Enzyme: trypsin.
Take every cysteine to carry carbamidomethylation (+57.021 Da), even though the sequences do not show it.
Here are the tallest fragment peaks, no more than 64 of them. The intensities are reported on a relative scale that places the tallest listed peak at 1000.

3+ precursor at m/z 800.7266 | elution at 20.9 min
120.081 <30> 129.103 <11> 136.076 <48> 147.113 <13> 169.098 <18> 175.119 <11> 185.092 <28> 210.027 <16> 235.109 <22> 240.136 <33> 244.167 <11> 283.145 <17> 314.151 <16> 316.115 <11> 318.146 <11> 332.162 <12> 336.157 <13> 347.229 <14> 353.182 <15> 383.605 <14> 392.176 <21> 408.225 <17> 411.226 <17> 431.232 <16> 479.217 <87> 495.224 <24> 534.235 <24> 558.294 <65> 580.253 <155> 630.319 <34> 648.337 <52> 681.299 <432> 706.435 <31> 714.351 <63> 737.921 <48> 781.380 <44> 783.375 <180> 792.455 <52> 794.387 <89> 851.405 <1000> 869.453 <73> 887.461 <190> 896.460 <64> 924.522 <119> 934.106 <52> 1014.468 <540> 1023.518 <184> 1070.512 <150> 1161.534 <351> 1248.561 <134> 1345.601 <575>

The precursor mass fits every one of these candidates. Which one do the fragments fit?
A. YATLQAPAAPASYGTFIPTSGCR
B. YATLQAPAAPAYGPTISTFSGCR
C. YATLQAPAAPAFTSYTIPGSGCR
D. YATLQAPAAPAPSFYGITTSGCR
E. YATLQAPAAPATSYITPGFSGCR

D (YATLQAPAAPAPSFYGITTSGCR).

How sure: 99%
Peak identities: {"120.081": "imm(F)", "136.076": "imm(Y)", "169.098": "internal-AP", "175.119": "y1", "185.092": "internal-PS", "235.109": "b2", "240.136": "internal-APA", "314.151": "internal-PSF-H2O", "318.146": "b3-H2O", "332.162": "internal-PSF", "336.157": "b3", "353.182": "internal-PAPS", "392.176": "y3", "408.225": "internal-PAAPA", "431.232": "b4-H2O", "495.224": "internal-PSFY", "580.253": "y5", "630.319": "b6-H2O", "648.337": "b6", "681.299": "y6", "794.387": "y7", "851.405": "y8", "869.453": "b9-H2O", "887.461": "b9", "1014.468": "y9", "1161.534": "y10", "1248.561": "y11", "1345.601": "y12"}